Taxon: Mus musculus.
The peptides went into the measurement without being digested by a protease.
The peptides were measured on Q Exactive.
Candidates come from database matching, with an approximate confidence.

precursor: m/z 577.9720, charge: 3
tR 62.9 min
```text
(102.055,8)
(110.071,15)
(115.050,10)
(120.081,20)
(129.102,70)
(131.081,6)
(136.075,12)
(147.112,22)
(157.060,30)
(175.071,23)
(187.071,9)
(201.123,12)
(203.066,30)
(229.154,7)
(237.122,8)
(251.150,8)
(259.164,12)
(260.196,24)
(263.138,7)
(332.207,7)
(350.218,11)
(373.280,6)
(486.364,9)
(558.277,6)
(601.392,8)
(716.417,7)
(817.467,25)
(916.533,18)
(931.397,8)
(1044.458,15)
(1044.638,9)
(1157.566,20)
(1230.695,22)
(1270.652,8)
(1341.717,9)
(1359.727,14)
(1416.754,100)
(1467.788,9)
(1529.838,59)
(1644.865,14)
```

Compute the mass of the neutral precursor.
1730.894 Da [(m/z − 1.00728) × 3].

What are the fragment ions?
102.055 -> imm(E); 129.102 -> y1-H2O; 147.112 -> y1; 175.071 -> a2; 187.071 -> internal GE; 201.123 -> internal VT; 203.066 -> b2; 260.196 -> y2; 373.280 -> y3; 486.364 -> y4; 601.392 -> y5; 716.417 -> y6; 817.467 -> y7; 916.533 -> y8; 1230.695 -> y11; 1341.717 -> y12-H2O; 1359.727 -> y12; 1416.754 -> y13; 1529.838 -> y14; 1644.865 -> y15

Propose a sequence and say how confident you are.
SDLGEGEKVTDDIIIK
P(correct): 99%

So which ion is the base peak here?
Identity of m/z 1416.754: y13 - the last 13 residues (GEGEKVTDDIIIK), charge 1+.

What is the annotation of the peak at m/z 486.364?
You are looking at y4 at m/z 486.364, which corresponds to the last 4 residues (IIIK), charge 1+.

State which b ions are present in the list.
b2.

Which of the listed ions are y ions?
y1, y2, y3, y4, y5, y6, y7, y8, y11, y12, y13, y14 and y15.